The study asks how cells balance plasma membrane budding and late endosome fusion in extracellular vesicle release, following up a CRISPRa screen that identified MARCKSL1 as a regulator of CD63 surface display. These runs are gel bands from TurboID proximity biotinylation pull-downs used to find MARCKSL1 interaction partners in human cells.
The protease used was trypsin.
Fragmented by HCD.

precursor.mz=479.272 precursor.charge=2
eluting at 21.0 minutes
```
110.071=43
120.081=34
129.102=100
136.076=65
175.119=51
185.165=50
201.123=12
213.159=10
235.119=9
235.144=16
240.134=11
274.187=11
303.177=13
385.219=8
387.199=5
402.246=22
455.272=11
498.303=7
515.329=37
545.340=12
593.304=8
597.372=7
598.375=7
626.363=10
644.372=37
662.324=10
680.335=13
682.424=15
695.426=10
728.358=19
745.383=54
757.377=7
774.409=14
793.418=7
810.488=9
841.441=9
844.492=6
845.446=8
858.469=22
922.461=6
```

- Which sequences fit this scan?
  VIERLAQE
How sure: very strong, 98%

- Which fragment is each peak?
  745.383	y6
185.165	a2
858.469	y7
728.358	y6-NH3
682.424	b6
213.159	b2
810.488	b7
841.441	y7-NH3
498.303	b4

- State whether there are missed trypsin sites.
  After R4; 1 in total.